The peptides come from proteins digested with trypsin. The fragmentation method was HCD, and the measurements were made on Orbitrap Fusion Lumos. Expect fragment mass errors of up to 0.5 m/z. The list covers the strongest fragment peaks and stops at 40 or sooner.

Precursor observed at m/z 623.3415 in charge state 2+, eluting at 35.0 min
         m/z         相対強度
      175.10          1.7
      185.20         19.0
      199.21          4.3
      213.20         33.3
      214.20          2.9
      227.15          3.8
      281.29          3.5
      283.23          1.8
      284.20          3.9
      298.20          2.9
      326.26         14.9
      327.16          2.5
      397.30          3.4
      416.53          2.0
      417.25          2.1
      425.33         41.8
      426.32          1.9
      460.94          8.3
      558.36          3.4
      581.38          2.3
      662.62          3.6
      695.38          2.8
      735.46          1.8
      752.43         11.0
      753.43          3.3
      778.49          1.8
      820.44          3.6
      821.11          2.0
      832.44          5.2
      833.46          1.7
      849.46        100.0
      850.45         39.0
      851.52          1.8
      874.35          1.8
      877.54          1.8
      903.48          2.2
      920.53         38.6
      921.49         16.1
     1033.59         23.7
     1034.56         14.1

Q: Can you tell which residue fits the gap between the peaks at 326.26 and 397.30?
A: They sit 71.04 apart, and that matches alanine (A) (residue mass 71.04).

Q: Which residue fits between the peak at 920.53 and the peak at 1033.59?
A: The peaks are 113.06 apart, matching leucine or isoleucine (L/I) with residue mass 113.08.

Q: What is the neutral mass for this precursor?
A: The calculation (m/z − 1.00728) × 2 returns 1244.668 Da.

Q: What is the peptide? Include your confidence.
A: VLIAPGNFQMR, confident

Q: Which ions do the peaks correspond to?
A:
175.10: y1 +R
581.38: y4 +FQM
695.38: y5 +N
752.43: y6 +G
849.46: y7 +P
425.33: y7²⁺
920.53: y8 +A
460.94: y8²⁺
1033.59: y9 +I
213.20: b2 +VL
326.26: b3 +I
397.30: b4 +A
417.25: y3-NH3
832.44: y7-NH3
903.48: y8-NH3
185.20: a2
298.20: a3
753.43: y6 13C
833.46: y7-NH3 13C
850.45: y7 13C
921.49: y8 13C
1034.56: y9 13C